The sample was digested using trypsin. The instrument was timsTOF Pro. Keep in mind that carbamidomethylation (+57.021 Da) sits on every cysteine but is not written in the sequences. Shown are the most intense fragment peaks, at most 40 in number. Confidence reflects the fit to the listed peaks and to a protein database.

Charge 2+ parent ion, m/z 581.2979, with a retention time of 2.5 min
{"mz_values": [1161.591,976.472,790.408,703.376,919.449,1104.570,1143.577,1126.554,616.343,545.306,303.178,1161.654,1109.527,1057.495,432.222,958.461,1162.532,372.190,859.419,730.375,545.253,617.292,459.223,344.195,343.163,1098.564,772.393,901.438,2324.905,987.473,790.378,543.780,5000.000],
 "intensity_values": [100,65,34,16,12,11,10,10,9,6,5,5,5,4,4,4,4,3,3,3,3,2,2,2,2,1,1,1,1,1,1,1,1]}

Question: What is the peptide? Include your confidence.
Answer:
  GKGESSAIEQR	99%

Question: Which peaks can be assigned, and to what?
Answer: 303.178: y_2 | 432.222: y_3 | 545.306: y_4 | 616.343: y_5 | 703.376: y_6 | 790.408: y_7 | 919.449: y_8 | 976.472: y_9 | 1104.570: y_10 | 372.190: b_4 | 459.223: b_5 | 617.292: b_7 | 730.375: b_8 | 859.419: b_9 | 987.473: b_10 | 772.393: y_7-H2O | 901.438: y_8-H2O | 958.461: y_9-H2O | 543.780: y_10-H2O(2+) | 344.195: a_4 | 1161.591: p

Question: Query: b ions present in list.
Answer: b4, b5, b7, b8, b9 and b10.

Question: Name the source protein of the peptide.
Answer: Heat shock protein 60 (IZO911_LOCUS41497, A0A815N8B0, Adineta steineri), residues 679 to 689 (not unique: other genes encoding it, 3).

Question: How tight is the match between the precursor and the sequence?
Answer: Computed m/z 581.2966, giving +2.3 ppm error.